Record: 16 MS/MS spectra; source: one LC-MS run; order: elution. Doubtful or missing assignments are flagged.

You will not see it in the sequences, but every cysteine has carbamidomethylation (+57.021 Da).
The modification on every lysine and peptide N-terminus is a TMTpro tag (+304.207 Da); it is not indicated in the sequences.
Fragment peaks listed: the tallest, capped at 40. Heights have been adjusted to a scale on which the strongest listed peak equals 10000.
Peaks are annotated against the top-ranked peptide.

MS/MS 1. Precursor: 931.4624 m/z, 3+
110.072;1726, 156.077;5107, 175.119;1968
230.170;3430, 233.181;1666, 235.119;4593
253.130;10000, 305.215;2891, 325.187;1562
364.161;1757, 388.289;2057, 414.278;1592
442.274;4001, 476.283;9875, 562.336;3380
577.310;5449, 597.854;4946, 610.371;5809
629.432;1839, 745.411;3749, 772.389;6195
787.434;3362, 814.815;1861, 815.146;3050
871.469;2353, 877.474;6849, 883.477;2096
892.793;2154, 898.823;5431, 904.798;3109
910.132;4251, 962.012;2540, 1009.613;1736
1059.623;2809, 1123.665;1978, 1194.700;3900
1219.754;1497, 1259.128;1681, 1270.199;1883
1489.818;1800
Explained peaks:
imm H: 110.072
y1: 175.119
whole tag: 305.215
a1: 414.278
b1: 442.274
y4: 476.283
y8(2+): 610.371
internal KPV: 629.432
b5-98: 772.389
y7: 787.434
parent-64(3+): 910.132
y15(2+): 962.012
Match: HSSSS[+79.9663]PVSGTM[+15.9949]DKPVDLSTR (weak); HSS[+79.9663]SSPVSGTM[+15.9949]DKPVDLSTR (very weak); HS[+79.9663]SSSPVSGTM[+15.9949]DKPVDLSTR (very weak); HSSS[+79.9663]SPVSGTM[+15.9949]DKPVDLSTR (very weak)

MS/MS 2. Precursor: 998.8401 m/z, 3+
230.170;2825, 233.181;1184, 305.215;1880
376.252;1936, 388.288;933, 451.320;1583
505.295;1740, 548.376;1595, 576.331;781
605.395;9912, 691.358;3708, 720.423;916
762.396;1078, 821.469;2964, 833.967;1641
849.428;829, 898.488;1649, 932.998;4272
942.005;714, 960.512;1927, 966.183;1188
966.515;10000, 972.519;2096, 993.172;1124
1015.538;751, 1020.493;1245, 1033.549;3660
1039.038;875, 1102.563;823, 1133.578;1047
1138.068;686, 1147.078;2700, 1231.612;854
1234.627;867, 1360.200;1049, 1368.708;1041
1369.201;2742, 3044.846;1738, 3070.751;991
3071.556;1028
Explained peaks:
whole tag: 305.215
b1: 376.252
y1: 451.320
b2: 505.295
y2: 548.376
b3: 576.331
y3: 605.395
b4: 691.358
b5: 762.396
b11(2+): 833.967
b6: 849.428
b12(2+): 898.488
b13-98(2+): 932.998
parent-98(3+): 966.183
parent-17(3+): 993.172
y7-17: 1015.538
b8: 1020.493
b15-98(2+): 1039.038
b9: 1133.578
b10: 1234.627
Match: AEADASGNLTKES[+79.9663]PDTNGPK (very strong)
Mods: phosphorylation on S13 | Theoretical neutral mass: 2993.5165 Da | Precursor mass error: -6.0 ppm | Bonds covered: 14 of 19 | Residues whose order the peaks leave open: G7-N8, S13-N17

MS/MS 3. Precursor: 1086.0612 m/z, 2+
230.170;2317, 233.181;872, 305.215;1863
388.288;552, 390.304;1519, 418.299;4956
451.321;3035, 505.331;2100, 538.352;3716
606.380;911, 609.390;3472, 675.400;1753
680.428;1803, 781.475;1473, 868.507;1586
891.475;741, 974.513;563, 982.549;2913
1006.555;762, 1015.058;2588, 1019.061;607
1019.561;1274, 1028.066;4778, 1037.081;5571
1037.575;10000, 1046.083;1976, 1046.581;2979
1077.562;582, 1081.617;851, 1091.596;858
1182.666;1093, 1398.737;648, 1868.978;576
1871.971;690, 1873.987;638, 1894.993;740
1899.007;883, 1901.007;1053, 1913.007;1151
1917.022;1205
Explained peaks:
whole tag: 305.215
a1: 390.304
b1: 418.299
y1: 451.321
b2: 505.331
y2: 538.352
b3: 606.380
y3: 609.390
b4-98: 675.400
y4: 680.428
y5: 781.475
y6: 868.507
b6-98: 891.475
y7: 982.549
y8: 1081.617
b8-98: 1091.596
y9: 1182.666
y11: 1398.737
Match: LSTS[+79.9663]SETVNSTAASK (strong)
Mods: phosphorylation on S4 | Theoretical neutral mass: 2170.1016 Da | Precursor mass error: +2.9 ppm | Bonds covered: 13 of 14 | Residues whose order the peaks leave open: S5-E6

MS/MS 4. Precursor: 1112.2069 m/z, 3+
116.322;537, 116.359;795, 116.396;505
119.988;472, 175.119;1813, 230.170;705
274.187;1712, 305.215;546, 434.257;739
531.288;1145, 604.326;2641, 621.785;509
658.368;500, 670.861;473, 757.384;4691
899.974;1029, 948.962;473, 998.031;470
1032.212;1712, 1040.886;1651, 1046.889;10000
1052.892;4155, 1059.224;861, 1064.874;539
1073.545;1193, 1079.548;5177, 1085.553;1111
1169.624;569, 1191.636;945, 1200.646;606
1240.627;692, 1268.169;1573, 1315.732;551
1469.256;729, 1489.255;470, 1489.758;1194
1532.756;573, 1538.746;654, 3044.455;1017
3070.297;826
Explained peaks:
y1: 175.119
y2: 274.187
whole tag: 305.215
b1: 434.257
y4: 531.288
b3-98: 604.326
b8(2+): 621.785
y9-98(2+): 658.368
b10-98(2+): 670.861
y6: 757.384
y13-98(2+): 899.974
y13(2+): 948.962
y15-98(2+): 998.031
parent-98(3+): 1079.548
b17-98(2+): 1240.627
y20-98(2+): 1268.169
y9-98: 1315.732
Match: ETS[+79.9663]PTRGEPVPAWEGKS[+79.9663]PEQEVR (moderate); ET[+79.9663]SPTRGEPVPAWEGKS[+79.9663]PEQEVR (very weak)

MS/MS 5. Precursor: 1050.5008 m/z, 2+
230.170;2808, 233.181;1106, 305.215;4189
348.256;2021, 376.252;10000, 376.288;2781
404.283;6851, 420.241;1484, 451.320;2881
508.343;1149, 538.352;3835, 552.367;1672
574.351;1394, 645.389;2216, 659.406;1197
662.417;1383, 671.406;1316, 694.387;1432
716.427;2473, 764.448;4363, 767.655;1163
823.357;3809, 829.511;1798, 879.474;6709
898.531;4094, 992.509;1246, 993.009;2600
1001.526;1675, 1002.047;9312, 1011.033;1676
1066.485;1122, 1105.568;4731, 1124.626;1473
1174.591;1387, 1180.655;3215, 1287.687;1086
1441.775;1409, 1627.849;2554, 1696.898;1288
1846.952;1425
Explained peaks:
whole tag: 305.215
b1: 420.241
y1: 451.320
y2: 508.343
y3: 671.406
b5-98: 823.357
y5: 898.531
Match: DSCSS[+79.9663]PPSLNYGK (weak); DSCS[+79.9663]SPPSLNYGK (very weak); DSCSSPPS[+79.9663]LNYGK (very weak)

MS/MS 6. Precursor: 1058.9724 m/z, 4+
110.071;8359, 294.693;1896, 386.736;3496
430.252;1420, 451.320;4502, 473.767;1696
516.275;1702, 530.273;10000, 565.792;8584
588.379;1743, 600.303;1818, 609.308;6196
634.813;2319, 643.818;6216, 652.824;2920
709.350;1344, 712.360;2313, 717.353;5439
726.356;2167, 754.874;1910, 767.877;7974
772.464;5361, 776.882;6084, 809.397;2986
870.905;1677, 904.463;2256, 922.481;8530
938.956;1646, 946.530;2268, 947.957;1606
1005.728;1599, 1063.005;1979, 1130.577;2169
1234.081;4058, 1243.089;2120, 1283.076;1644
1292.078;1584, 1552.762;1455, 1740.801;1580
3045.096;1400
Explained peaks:
imm H: 110.071
y2(2+): 294.693
y4(2+): 386.736
y5(2+): 430.252
y1: 451.320
y6(2+): 473.767
b8(2+): 530.273
b9(2+): 565.792
y2: 588.379
b10-18(2+): 600.303
b10(2+): 609.308
b11-18(2+): 643.818
b11(2+): 652.824
b12-18(2+): 717.353
b12(2+): 726.356
b13-18(2+): 767.877
y4: 772.464
b13(2+): 776.882
b6: 809.397
b7-18: 904.463
b7: 922.481
b17-98(2+): 938.956
y6: 946.530
b9: 1130.577
y22-98(2+): 1292.078
b13: 1552.762
Match: GEGSSSLHASSFTPGTS[+79.9663]PTSVSSLDEDS[+79.9663]DSSPSHK (very weak); GEGSSSLHASSFTPGTS[+79.9663]PTSVS[+79.9663]SLDEDSDSSPSHK (very weak); GEGSSSLHASSFTPGTS[+79.9663]PTS[+79.9663]VSSLDEDSDSSPSHK (very weak); GEGSSSLHASSFTPGTS[+79.9663]PTSVSS[+79.9663]LDEDSDSSPSHK (very weak)

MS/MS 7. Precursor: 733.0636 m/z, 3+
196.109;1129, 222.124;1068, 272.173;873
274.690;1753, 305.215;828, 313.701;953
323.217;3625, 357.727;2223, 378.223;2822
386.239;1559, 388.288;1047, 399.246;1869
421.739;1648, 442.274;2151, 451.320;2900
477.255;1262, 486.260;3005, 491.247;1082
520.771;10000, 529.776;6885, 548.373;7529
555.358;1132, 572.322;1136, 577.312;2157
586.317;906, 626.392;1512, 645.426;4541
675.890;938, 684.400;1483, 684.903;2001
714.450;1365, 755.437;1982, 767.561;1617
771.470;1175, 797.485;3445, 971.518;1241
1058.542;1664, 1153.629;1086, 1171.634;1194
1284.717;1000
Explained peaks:
y2(2+): 274.690
whole tag: 305.215
b3(2+): 313.701
y3(2+): 323.217
y4-98(2+): 357.727
b4(2+): 378.223
b5(2+): 421.739
b1: 442.274
y1: 451.320
b6-18(2+): 477.255
b6(2+): 486.260
b7-18(2+): 520.771
b7(2+): 529.776
y2: 548.373
b2: 555.358
b8-18(2+): 577.312
b8(2+): 586.317
b3: 626.392
y3: 645.426
y4-98: 714.450
b4: 755.437
b6: 971.518
b7: 1058.542
b8-18: 1153.629
b8: 1171.634
b9: 1284.717
Match: HLAESESLLTS[+79.9663]PPK (very strong)
Mods: phosphorylation on S11 | Theoretical neutral mass: 2196.1688 Da | Precursor mass error: +0.1 ppm | Bonds covered: 12 of 13 | Residues whose order the peaks leave open: T10-S11

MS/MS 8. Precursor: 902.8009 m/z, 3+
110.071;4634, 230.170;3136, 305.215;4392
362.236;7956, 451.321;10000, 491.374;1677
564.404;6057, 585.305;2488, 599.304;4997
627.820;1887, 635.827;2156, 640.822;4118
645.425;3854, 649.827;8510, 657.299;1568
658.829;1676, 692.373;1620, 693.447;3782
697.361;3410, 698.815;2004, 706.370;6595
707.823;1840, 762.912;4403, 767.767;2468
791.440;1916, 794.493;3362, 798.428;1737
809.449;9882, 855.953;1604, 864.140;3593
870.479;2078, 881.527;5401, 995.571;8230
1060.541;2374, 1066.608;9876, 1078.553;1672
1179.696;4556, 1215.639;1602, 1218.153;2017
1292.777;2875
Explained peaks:
imm H: 110.071
whole tag: 305.215
b1: 362.236
y1: 451.321
y2: 564.404
b10(2+): 657.299
b11-98(2+): 658.829
y3: 693.447
b11-18(2+): 698.815
b11(2+): 707.823
y4: 794.493
b6-98: 809.449
y5: 881.527
y6: 995.571
y7: 1066.608
b9-98: 1078.553
y8: 1179.696
y9: 1292.777
Match: GPPPSS[+79.9663]PGDHTLLANSTELK (moderate); GPPPS[+79.9663]SPGDHTLLANSTELK (very weak)

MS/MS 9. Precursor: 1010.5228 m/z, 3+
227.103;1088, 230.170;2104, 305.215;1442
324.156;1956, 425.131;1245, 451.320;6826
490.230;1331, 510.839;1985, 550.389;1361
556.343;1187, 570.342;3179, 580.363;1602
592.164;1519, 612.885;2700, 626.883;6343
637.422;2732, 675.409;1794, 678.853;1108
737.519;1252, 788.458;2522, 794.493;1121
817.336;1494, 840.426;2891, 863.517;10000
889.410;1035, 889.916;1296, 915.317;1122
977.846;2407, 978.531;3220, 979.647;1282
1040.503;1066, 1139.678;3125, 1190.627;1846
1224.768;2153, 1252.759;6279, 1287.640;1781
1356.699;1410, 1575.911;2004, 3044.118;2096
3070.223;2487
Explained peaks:
internal PE: 227.103
whole tag: 305.215
internal PPE: 324.156
y1: 451.320
y2: 550.389
b4(2+): 570.342
internal PS[+79.9663]PDD: 592.164
b5(2+): 626.883
y3: 637.422
b6(2+): 675.409
y10-98(2+): 678.853
b1: 737.519
b8(2+): 788.458
y13-98(2+): 840.426
y5: 863.517
y13(2+): 889.410
y13(2+)+i: 889.916
b3: 979.647
b4: 1139.678
y8: 1190.627
a5: 1224.768
b5: 1252.759
y10-98: 1356.699
b8: 1575.911
Match: KLECLPPEPS[+79.9663]PDDPESVK (very strong)
Mods: phosphorylation on S10 | Theoretical neutral mass: 3028.5650 Da | Precursor mass error: -6.1 ppm | Bonds covered: 11 of 17 | Residues whose order the peaks leave open: L2-E3, P7-E8, P9-S10, P11-D13, P14-E15

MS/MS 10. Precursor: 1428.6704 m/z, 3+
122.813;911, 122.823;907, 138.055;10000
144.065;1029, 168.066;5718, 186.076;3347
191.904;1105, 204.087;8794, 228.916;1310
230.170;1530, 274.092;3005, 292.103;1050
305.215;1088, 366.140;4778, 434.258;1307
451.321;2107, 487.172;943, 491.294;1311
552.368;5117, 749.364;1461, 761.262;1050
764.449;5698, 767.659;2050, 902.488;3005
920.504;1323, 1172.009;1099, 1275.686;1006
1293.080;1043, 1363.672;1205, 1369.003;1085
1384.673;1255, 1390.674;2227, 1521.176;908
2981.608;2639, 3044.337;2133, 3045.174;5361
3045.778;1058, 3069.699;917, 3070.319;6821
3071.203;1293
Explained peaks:
whole tag: 305.215
b1: 434.258
y1: 451.321
y2: 552.368
b4: 749.364
y4: 764.449
y6-98: 920.504
Match: EEGEGM[+15.9949]ETTDSESVSSAGTHIQSLEQLLSS[+79.9663]PDTK (weak); EEGEGM[+15.9949]ETTDSESVSSAGTHIQSLEQLLS[+79.9663]SPDTK (very weak)

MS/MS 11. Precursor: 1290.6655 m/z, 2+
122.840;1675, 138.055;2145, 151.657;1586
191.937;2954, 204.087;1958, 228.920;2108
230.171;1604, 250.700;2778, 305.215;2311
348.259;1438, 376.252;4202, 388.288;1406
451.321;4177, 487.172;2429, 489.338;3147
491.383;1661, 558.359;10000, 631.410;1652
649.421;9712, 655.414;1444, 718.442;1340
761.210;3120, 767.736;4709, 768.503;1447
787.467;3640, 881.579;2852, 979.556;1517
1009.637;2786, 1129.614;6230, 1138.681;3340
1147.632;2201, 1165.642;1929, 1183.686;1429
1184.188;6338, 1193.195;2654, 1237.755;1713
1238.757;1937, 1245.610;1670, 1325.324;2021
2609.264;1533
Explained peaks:
whole tag: 305.215
a1: 348.259
b1: 376.252
y1: 451.321
b2: 489.338
b3-98: 558.359
y3-18: 631.410
y3: 649.421
b4-98: 655.414
y4-98: 718.442
b5-98: 768.503
b6-98: 881.579
b6: 979.556
b7-98: 1009.637
b8-98: 1138.681
y9-98: 1147.632
b9-98: 1237.755
b9-98+i: 1238.757
y9: 1245.610
Match: ALS[+79.9663]PLLQEVPSASSS[+79.9663]PTK (strong)
Mods: phosphorylation on S3 and phosphorylation on S15 | Theoretical neutral mass: 2579.3146 Da | Precursor mass error: +0.7 ppm | Bonds covered: 6 of 17 | Residues whose order the peaks leave open: S3-L6, Q7-V9, P10-S15, P16-T17

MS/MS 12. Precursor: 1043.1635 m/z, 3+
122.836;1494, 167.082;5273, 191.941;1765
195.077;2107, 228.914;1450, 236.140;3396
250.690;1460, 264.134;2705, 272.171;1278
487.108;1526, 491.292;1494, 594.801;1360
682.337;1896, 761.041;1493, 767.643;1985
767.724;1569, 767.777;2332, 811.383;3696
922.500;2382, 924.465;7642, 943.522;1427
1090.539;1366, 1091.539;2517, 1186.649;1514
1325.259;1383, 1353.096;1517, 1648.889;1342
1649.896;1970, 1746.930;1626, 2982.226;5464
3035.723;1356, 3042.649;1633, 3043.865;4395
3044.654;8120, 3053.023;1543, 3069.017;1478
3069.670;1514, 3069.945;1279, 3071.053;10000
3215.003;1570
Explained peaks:
y2: 272.171
b3: 682.337
b4: 811.383
b5: 924.465
b7-98: 1090.539
Match: DFDELPS[+79.9663]PPPSPTVEISFLHS[+79.9663]VPR (very weak); DFDELPSPPPS[+79.9663]PTVEISFLHS[+79.9663]VPR (very weak); DFDELPSPPPSPTVEIS[+79.9663]FLHS[+79.9663]VPR (very weak); DFDELPS[+79.9663]PPPSPTVEIS[+79.9663]FLHSVPR (very weak)

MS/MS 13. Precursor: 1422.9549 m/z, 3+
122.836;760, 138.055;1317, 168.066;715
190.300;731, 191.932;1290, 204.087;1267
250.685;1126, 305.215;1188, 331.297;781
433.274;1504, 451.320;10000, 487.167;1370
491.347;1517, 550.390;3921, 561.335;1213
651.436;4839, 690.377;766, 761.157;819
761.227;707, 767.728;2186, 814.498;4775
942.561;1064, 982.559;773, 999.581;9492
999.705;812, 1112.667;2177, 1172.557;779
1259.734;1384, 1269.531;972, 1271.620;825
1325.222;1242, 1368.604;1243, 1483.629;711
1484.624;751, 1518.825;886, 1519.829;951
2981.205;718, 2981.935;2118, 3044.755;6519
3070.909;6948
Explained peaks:
whole tag: 305.215
b1: 433.274
y1: 451.320
y2: 550.390
b2: 561.335
y3: 651.436
b3: 690.377
y4: 814.498
y5: 942.561
y6-17: 982.559
y6: 999.581
y7: 1112.667
y8: 1259.734
b8-98: 1269.531
b9-98: 1368.604
b10-98: 1483.629
b10-98+i: 1484.624
y11: 1518.825
y11+i: 1519.829
Match: QQES[+79.9663]DDS[+79.9663]LVDYGEGGEGQFNEDGSFIGQYTVK (strong)
Mods: phosphorylation on S4 and phosphorylation on S7 | Theoretical neutral mass: 4265.8489 Da | Precursor mass error: -1.4 ppm | Bonds covered: 12 of 31 | Residues whose order the peaks leave open: S4-E21, D22-S24

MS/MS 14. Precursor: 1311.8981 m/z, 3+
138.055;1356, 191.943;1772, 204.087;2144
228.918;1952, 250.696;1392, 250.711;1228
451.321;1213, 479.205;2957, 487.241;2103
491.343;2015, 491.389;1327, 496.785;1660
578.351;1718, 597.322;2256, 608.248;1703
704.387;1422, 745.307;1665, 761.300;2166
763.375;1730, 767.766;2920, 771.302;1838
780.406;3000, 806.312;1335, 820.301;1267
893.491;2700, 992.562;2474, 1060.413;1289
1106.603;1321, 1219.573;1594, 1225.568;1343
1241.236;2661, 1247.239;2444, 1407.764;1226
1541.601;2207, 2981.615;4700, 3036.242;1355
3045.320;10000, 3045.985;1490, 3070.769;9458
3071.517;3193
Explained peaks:
y4: 479.205
b3: 578.351
y5: 608.248
y6: 745.307
y14-98(2+): 771.302
b5: 780.406
y14(2+): 820.301
b6: 893.491
b7: 992.562
y9: 1060.413
b8: 1106.603
b11: 1407.764
y14-98: 1541.601
Match: SSVSDLVNSLTSEM[+15.9949]LMLS[+79.9663]PGS[+79.9663]EEDEAHEGCSR (moderate)

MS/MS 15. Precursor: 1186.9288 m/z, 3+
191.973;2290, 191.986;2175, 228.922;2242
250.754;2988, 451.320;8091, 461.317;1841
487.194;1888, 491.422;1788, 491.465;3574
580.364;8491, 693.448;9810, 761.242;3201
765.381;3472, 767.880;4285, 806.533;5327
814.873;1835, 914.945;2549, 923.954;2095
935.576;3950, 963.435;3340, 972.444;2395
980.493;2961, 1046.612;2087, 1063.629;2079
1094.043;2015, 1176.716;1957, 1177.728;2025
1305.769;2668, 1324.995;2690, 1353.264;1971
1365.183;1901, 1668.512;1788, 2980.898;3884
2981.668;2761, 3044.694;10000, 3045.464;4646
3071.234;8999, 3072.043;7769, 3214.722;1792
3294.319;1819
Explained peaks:
y1: 451.320
b1: 461.317
y2: 580.364
y3: 693.448
y4: 806.533
y5: 935.576
b15-98(2+): 972.444
y6-17: 1046.612
y6: 1063.629
y7: 1176.716
y7+i: 1177.728
y8: 1305.769
Match: RLSNGSIDS[+79.9663]TDDTS[+79.9663]QIVELQELLEK (very weak); RLSNGSIDSTDDT[+79.9663]S[+79.9663]QIVELQELLEK (very weak); RLS[+79.9663]NGSIDS[+79.9663]TDDTSQIVELQELLEK (very weak); RLSNGS[+79.9663]IDS[+79.9663]TDDTSQIVELQELLEK (very weak)

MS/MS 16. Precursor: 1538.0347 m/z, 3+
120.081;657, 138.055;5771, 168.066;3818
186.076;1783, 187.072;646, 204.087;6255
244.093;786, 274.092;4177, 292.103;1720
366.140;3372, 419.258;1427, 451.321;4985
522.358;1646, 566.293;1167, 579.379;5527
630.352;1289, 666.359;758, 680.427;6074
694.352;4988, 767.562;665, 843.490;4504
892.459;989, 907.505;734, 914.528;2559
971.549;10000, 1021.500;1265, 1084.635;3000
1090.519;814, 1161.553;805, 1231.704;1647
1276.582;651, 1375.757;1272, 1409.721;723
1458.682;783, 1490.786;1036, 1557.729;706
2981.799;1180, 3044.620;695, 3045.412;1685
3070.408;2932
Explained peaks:
imm F: 120.081
internal AD: 187.072
internal DQ: 244.093
b1: 419.258
y1: 451.321
y2: 522.358
b2: 566.293
y3: 579.379
b3-64: 630.352
a3: 666.359
y4: 680.427
b3: 694.352
y5: 843.490
b5: 892.459
y6: 914.528
y7: 971.549
b6: 1021.500
y8: 1084.635
b7-98: 1090.519
b8-98: 1161.553
y9: 1231.704
b9-98: 1276.582
y11: 1375.757
y12: 1490.786
Match: NM[+15.9949]QPTES[+79.9663]ADS[+79.9663]LVEYGEGDQSIFNEDGSFIGAYTGAK (very weak); NM[+15.9949]QPTES[+79.9663]ADSLVEYGEGDQS[+79.9663]IFNEDGSFIGAYTGAK (very weak); NM[+15.9949]QPTES[+79.9663]ADSLVEY[+79.9663]GEGDQSIFNEDGSFIGAYTGAK (very weak); NM[+15.9949]QPTESADS[+79.9663]LVEYGEGDQS[+79.9663]IFNEDGSFIGAYTGAK (very weak)

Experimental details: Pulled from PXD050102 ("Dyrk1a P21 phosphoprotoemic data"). Organism(s): Mus musculus. Whole brains snap-frozen, trypsin-digested, fractionated by solid-phase extraction; phosphopeptides enriched by site-specific antibody immunoaffinity (protein A beads); LC-MS/MS on Orbitrap Fusion. Peptides were produced with trypsin as the protease. For these measurements the instrument was Orbitrap Fusion and fragmentation was done by HCD.